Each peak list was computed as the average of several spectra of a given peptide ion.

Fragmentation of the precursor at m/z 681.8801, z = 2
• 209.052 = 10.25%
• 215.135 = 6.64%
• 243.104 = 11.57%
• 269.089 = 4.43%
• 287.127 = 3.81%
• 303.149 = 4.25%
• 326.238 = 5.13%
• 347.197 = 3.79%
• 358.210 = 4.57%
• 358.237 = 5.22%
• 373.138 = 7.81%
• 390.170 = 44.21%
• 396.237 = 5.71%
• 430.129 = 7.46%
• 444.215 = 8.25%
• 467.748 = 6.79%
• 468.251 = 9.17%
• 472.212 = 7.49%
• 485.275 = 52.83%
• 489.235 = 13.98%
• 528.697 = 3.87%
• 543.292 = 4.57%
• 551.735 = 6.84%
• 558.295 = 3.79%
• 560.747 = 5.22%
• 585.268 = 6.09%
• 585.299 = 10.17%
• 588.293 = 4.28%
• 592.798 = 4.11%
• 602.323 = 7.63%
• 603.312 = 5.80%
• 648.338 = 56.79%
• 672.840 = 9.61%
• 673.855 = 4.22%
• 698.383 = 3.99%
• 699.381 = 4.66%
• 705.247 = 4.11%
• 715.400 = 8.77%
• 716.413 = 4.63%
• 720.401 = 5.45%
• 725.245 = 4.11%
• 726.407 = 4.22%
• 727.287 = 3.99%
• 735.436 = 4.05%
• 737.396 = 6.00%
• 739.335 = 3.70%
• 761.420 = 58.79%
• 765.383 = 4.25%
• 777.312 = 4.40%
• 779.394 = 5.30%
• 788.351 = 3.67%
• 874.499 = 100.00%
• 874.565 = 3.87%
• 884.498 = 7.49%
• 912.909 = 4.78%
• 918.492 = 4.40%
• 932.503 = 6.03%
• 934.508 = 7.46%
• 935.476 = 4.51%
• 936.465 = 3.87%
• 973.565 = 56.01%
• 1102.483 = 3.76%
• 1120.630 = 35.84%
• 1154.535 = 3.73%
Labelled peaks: y(8) at 874.499; y(7) at 761.420; y(6) at 648.338; y(9) at 973.565; y(5) at 485.275; b(3) at 390.170; y(10) at 1120.630; b(4) at 489.235; b(2) at 243.104; y(5)-NH3 at 468.251; b(6) at 715.400; b(5) at 602.323; b(4)-NH3 at 472.212; VLL internal at 326.238; b(6) 13C at 716.413
Potential peptides:
- NQFVLLYPGGVR (confident, 99%)
Modified residues: none | Chemical formula: C64H99N17O16 | Monoisotopic mass: 1361.7456 Da | Intensity explained: 65%

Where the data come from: The sample originates from Zea mays. Fragment ions were generated by CID.